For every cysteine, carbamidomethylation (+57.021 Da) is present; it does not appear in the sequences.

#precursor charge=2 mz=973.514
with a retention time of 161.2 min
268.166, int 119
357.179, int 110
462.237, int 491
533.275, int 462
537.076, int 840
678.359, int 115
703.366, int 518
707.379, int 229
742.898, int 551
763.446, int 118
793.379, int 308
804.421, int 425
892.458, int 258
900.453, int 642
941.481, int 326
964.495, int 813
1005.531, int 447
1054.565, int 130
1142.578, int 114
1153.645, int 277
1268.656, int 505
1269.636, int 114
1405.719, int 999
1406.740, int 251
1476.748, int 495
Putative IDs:
1) AGVELAHDVLHTGLAWEK (confident)
Formula: C88H136N24O26 | Theoretical neutral mass: 1945.0058 Da | Explained intensity: 85% | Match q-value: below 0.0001 | Protein match: Anthranilate phosphoribosyltransferase (trpD, Q88QR7) | Position in protein: 315-332 | Measured neutral mass: 1945.013 Da | Order not shown by the fragments: A1-E4, G13-L14, W16-E17
Labelled peaks:
462.237 y3
533.275 y4
703.366 y6
804.421 y7
941.481 y8
1054.565 y9
1153.645 y10
1268.656 y11
1405.719 y12
1476.748 y13
357.179 b4
678.359 b7
793.379 b8
892.458 b9
1005.531 b10
1142.578 b11
707.379 b14 2+
742.898 b15 2+
900.453 b17 2+
964.495 prec-H2O 2+

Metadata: Organism of origin: Pseudomonas putida KT2440. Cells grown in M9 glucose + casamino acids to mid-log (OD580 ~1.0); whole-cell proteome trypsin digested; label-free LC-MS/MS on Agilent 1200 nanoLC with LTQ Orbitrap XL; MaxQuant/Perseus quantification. Sample conditions: strain: PaW85 (KT2440 isogenic); material: whole cells; genotype: wild type; medium: M9 glucose + casamino acids; time: mid-log phase. Proteins were subjected to digestion with trypsin. Instrument | LTQ Orbitrap XL.